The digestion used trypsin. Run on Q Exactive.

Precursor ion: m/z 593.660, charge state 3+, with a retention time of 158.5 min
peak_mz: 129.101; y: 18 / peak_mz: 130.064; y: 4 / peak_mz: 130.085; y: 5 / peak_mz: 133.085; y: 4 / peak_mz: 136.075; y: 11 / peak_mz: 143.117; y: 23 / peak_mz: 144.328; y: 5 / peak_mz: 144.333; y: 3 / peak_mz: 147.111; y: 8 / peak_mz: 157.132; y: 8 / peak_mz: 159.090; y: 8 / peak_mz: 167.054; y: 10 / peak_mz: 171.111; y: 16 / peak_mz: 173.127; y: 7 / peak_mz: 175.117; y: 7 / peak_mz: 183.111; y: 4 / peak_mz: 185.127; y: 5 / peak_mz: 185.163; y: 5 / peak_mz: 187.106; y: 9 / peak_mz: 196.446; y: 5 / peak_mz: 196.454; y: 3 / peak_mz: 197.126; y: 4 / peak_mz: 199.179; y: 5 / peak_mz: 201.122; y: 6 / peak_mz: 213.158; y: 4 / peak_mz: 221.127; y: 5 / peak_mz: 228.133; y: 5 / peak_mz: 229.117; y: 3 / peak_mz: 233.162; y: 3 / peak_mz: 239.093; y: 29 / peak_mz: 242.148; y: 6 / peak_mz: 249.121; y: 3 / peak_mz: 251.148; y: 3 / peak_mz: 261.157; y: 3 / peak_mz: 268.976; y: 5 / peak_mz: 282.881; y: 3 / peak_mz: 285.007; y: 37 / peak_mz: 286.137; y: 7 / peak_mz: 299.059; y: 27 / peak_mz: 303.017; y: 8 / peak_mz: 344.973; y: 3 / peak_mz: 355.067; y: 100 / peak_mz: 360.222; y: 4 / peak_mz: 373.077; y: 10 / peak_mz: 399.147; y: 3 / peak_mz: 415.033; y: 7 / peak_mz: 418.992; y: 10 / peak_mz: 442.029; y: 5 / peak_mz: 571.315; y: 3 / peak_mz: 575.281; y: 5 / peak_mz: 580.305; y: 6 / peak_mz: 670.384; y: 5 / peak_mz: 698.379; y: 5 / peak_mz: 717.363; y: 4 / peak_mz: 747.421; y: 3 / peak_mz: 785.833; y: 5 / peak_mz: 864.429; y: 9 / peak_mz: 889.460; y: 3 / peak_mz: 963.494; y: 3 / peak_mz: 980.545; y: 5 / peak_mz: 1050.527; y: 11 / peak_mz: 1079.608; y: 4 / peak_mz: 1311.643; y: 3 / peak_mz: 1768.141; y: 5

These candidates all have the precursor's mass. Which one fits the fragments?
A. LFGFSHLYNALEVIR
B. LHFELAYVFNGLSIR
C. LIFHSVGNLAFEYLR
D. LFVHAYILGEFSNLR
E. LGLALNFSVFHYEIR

Answer: E (LGLALNFSVFHYEIR).

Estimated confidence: 99%
Annotated peaks:
136.075	immonium Y
143.117	a2
171.111	b2
175.117	y1
580.305	y4
717.363	y5
864.429	y6
963.494	y7
1050.527	y8
1311.643	y10